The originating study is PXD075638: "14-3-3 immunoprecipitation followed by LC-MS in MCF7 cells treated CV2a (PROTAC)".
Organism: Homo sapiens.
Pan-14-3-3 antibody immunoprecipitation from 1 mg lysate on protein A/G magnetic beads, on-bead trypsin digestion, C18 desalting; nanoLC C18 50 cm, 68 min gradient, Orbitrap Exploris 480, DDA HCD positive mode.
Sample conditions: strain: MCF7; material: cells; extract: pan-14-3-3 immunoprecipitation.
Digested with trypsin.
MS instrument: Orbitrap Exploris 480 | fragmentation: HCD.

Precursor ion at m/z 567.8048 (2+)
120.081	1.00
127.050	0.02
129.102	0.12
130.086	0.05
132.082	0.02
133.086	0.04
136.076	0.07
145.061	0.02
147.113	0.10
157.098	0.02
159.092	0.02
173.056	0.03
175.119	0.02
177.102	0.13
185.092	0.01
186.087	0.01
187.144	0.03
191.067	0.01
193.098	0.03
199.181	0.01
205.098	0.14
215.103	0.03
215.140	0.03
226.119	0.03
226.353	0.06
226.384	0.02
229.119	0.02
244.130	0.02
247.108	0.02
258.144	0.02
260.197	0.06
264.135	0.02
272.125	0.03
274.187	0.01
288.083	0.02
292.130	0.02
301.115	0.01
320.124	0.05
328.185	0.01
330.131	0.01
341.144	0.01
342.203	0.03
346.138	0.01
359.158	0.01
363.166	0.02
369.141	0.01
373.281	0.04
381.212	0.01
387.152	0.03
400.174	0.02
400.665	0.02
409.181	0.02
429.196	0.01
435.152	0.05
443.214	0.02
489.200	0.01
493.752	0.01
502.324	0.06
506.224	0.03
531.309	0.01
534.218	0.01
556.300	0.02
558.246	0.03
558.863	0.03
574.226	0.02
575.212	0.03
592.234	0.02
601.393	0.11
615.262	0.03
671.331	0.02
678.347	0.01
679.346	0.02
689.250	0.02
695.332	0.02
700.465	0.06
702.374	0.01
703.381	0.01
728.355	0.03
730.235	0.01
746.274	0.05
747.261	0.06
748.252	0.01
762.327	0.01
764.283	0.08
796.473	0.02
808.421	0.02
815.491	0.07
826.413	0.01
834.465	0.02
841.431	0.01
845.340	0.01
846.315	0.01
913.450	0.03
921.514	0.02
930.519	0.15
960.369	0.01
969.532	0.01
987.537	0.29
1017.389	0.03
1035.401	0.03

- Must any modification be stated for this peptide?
  None.

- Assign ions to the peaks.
  147.11 y1 +K | 260.20 y2 +I | 373.28 y3 +I | 502.32 y4 +E | 601.39 y5 +V | 700.47 y6 +V | 815.49 y7 +D | 930.52 y8 +D | 987.54 y9 +G | 205.10 b2 +FG | 320.12 b3 +D | 435.15 b4 +D | 534.22 b5 +V | 762.33 b7 +VE | 129.10 y1-H2O | 130.09 y1-NH3 | 969.53 y9-H2O | 177.10 a2 | 292.13 a3 | 506.22 a5 | 145.06 int. GD-CO | 173.06 int. GD | 215.10 int. DV | 229.12 int. VE | 288.08 int. GDD | 328.19 int. VVE | 330.13 int. DDV | 342.20 int. VEI | 387.15 int. GDDV | 429.20 int. DDVV | 443.21 int. DVVE | 120.08 immonium F

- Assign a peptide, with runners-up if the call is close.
  1) FGDDVVEIIK (99%)

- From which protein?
  Dedicator of cytokinesis protein 6 (DOCK6, Q96HP0), residues 1794 to 1803.

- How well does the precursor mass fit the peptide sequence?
  Error in ppm: -1.6 (calculated m/z 567.8057).

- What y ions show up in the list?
  y1, y2, y3, y4, y5, y6, y7, y8 and y9.

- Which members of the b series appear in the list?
  b2, b3, b4, b5 and b7.